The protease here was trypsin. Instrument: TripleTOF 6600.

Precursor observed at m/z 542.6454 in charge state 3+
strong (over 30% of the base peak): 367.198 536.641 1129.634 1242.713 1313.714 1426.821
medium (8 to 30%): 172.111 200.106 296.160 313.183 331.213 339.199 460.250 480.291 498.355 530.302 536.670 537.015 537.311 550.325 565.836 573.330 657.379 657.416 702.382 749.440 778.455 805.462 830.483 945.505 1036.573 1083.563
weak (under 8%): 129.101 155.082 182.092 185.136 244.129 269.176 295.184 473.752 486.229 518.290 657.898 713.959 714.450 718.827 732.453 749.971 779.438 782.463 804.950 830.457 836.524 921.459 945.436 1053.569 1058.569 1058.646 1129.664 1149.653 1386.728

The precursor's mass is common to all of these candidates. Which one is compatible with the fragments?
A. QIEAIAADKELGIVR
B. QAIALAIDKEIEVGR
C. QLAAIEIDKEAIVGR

Pick B, QAIALAIDKEIEVGR. Count of matched b and y ions: 1 for A, 14 for B and 6 for C.

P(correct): 99%
Annotated peaks: 536.641: precursor-H2O 3+, 1129.634: y10, 1242.713: y11, 367.198: b4-NH3, 1426.821: y13, 296.160: b3-NH3, 460.250: y4, 702.382: y6, 657.379: y12 2+, 830.483: y7, 945.505: y8, 573.330: y5, 1036.573: b10-NH3, 200.106: b2, 480.291: b5-NH3, 313.183: b3, 331.213: y3, 778.455: b8-H2O, 550.325: b6-H2O, 172.111: a2, 749.440: y14 2+, 182.092: b2-H2O, 518.290: b10-H2O 2+, 779.438: b8-NH3, 244.129: int. DK, 295.184: b3-H2O, 1058.569: y9, 1149.653: b11-NH3